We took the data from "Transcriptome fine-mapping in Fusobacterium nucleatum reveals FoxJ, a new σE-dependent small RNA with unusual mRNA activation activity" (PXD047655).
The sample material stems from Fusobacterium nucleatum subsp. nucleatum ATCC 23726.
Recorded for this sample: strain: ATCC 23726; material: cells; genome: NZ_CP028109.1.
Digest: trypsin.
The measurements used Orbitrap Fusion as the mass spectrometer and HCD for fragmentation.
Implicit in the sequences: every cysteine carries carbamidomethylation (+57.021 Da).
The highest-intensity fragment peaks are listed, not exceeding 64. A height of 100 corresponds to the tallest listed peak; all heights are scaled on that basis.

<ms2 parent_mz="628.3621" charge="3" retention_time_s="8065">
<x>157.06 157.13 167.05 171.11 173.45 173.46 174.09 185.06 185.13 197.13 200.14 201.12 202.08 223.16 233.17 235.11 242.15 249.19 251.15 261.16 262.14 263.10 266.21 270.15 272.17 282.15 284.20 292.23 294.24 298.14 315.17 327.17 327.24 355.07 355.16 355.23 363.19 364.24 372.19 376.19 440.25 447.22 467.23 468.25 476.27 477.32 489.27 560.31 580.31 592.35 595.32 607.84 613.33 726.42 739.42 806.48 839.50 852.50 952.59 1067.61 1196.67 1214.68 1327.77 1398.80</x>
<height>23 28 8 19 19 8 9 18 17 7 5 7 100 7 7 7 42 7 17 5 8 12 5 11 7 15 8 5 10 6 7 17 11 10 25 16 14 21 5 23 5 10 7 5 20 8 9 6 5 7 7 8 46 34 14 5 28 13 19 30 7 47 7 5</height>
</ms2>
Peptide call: SNLGLAIFDIILHLTDK (prob. 0.98)
Modified residues: none | Elemental formula: C87H143N21O25 | Monoisotopic mass: 1882.0564 Da | Matched intensity: 76% | Protein's organism: Fusobacterium nucleatum | Order not fixed by the main ion series: S1-N2, D16-K17
Peaks accounted for: 262.14 (y2) | 363.19 (y3) | 476.27 (y4) | 613.33 (y5) | 726.42 (y6) | 839.50 (y7) | 952.59 (y8) | 1067.61 (y9) | 1214.68 (y10) | 607.84 (y10^2) | 1327.77 (y11) | 1398.80 (y12) | 202.08 (b2) | 315.17 (b3) | 372.19 (b4) | 595.32 (y5-18) | 1196.67 (y10-18) | 185.06 (b2-17) | 298.14 (b3-17) | 355.16 (b4-17) | 468.25 (b5-17) | 174.09 (a2) | 157.13 (internal LA-28) | 171.11 (internal LG) | 185.13 (internal LA) | 223.16 (internal LH-28) | 233.17 (internal IF-28) | 235.11 (internal FD-28) | 242.15 (internal GLA) | 251.15 (internal LH) | 261.16 (internal IF) | 263.10 (internal FD) | 284.20 (internal LGL) | 355.23 (internal LGLA) | 364.24 (internal ILH) | 376.19 (internal IFD) | 447.22 (internal AIFD) | 467.23 (internal HLTD) | 477.32 (internal IILH) | 489.27 (internal IFDI)